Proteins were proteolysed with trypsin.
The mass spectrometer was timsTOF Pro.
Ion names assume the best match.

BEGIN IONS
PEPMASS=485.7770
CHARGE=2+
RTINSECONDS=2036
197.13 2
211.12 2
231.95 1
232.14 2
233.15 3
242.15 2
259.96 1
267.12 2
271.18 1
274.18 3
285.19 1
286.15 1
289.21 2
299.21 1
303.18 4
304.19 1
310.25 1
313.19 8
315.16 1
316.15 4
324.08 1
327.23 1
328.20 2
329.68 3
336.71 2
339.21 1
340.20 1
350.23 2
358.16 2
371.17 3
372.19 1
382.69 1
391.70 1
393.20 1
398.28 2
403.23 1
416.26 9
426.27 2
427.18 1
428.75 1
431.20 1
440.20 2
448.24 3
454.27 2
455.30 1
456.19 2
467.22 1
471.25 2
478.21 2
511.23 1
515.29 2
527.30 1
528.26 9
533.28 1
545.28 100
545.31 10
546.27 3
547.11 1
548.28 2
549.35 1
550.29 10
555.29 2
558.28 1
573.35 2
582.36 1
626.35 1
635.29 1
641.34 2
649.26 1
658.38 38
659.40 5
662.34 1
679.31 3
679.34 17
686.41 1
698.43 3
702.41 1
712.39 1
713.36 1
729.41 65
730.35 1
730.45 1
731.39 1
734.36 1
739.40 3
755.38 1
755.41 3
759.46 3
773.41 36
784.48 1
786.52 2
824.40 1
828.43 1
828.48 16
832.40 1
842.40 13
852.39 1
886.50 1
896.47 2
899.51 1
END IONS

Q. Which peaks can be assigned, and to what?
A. y_4 at 545.28, y_6 at 729.41, y_5 at 658.38, y_7 at 828.48, y_4-NH3 at 528.26, b_4 at 313.19, y_5 2+ at 329.68, y_3 at 448.24, internal-LPC[+57.0215] at 371.17, b_5 at 426.27, y_5-NH3 at 641.34, b_3 at 242.15, a_5 at 398.28, y_6-NH3 at 712.39, a_4 at 285.19, y_2-NH3 at 271.18, y_3-NH3 at 431.20, y_8 at 899.51

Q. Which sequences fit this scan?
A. AAVALPC[+57.0215]IR
Confidence: near certain

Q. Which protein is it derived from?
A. Indole-3-glycerol phosphate synthase (trpC, B8GWP9), residues 112 to 120.

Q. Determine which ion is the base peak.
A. The peak at m/z 545.28 is y_4: the last 4 residues (PCIR), charge 1+.

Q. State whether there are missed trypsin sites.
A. There are none.

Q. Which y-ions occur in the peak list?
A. y3, y4, y5, y6, y7 and y8.